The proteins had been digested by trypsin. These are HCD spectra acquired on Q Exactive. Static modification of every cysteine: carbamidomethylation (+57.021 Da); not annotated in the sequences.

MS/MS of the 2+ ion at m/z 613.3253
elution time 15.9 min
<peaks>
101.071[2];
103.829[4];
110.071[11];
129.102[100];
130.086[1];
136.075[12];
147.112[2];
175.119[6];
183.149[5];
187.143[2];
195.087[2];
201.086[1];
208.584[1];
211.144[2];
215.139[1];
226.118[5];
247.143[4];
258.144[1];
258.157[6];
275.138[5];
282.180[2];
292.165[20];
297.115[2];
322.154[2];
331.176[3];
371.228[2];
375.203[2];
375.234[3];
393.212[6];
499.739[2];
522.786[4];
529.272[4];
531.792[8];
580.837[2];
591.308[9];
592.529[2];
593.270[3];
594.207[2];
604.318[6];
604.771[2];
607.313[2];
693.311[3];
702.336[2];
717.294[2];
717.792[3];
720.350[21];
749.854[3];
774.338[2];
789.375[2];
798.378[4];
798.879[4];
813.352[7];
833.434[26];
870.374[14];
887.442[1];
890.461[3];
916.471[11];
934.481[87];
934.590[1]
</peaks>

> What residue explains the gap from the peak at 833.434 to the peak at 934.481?
Between the peaks lies a gap of 101.047, matching threonine (T), for which the residue mass is 101.048.

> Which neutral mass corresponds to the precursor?
It comes to 1224.636 Da, via (m/z − 1.00728) × 2.

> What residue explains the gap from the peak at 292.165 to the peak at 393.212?
Delta = 101.047; match: threonine (T) (residue mass 101.048).

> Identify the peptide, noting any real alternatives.
YKTIESETVR
Assignment confidence: 0.99

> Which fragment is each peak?
y8 = 934.481; y7 = 833.434; y6 = 720.350; b2 = 292.165; Y immonium = 136.075; y8-H2O = 916.471; y5 = 591.308; y9 2+ = 531.792; precursor-H2O 2+ = 604.318; b3 = 393.212; y1 = 175.119; b2-NH3 = 275.138; y9-H2O 2+ = 522.786; y3 = 375.234; b3-H2O = 375.203; y6-H2O = 702.336; int(TI-CO) = 187.143; int(TI) = 215.139

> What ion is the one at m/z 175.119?
Assignment for m/z 175.119: y1, i.e. the last residue (R), charge 1+.